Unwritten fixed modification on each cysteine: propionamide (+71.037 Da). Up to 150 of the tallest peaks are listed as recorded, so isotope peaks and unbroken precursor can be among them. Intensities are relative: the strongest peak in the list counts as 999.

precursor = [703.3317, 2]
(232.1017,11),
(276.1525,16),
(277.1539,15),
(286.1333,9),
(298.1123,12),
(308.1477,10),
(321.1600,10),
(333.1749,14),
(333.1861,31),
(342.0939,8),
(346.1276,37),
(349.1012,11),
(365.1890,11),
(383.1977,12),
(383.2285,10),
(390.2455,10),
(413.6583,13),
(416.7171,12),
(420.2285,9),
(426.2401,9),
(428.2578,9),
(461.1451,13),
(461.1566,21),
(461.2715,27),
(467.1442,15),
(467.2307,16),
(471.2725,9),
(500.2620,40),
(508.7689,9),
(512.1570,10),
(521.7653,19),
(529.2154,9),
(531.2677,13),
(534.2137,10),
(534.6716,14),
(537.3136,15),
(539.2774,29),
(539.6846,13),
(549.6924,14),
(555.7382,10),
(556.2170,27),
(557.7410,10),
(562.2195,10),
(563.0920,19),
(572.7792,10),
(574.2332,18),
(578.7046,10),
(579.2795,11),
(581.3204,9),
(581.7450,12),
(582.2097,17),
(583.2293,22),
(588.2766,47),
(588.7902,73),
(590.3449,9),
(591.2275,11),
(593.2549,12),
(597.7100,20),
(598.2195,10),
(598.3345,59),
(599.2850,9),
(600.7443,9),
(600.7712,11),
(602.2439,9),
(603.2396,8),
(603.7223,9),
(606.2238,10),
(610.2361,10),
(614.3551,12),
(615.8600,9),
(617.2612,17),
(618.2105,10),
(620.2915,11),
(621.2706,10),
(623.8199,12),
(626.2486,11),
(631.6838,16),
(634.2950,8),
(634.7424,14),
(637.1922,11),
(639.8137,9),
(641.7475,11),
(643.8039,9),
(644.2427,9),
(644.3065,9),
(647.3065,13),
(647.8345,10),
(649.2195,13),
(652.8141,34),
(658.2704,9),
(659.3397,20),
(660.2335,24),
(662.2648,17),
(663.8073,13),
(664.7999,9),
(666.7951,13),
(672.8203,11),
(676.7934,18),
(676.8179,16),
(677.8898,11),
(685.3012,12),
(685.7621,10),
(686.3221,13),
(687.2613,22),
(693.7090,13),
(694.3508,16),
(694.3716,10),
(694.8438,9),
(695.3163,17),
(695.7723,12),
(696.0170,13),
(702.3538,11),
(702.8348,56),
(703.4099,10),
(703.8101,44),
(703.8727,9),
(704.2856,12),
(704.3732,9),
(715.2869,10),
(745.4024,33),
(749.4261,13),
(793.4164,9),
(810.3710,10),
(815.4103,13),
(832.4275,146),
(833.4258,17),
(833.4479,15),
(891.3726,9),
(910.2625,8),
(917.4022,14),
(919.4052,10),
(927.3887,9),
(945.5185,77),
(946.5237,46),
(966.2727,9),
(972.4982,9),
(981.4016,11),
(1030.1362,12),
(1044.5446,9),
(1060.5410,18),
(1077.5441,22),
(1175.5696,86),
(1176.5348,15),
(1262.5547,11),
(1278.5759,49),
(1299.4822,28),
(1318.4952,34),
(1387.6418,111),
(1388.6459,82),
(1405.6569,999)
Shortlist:
1) TEDDLSFHKGEK	0.99
Modifications: none
Molecular formula: C60H92N16O23
Precursor error: -2.3 ppm
Bonds covered: 10 of 11
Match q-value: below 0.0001
Species: Homo sapiens
Neutral mass: 1404.649 Da
Order not fixed by the main ion series: E11-K12
Annotation: y2 at 276.1525, y3 at 333.1749, b3 at 346.1276, y7^2 at 416.7171, b4 at 461.1566, y4 at 461.2715, internal SFHK at 500.2620, y9-H2O^2 at 521.7653, b5-H2O at 556.2170, b5 at 574.2332, y10-H2O^2 at 579.2795, y10^2 at 588.2766, y5 at 598.3345, b11-H2O^2 at 621.2706, y11-H2O^2 at 643.8039, y11-H2O^2+i at 644.3065, y11^2 at 652.8141, y6 at 745.4024, y7-NH3 at 815.4103, y7 at 832.4275, y7+i at 833.4258, b8-H2O at 927.3887, y8 at 945.5185, y8+i at 946.5237, y9 at 1060.5410, y10 at 1175.5696, parent at 1405.6569

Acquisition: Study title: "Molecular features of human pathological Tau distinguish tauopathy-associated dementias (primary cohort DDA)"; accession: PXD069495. Sample from Homo sapiens. Cleaved with trypsin. Instrument used: timsTOF Pro.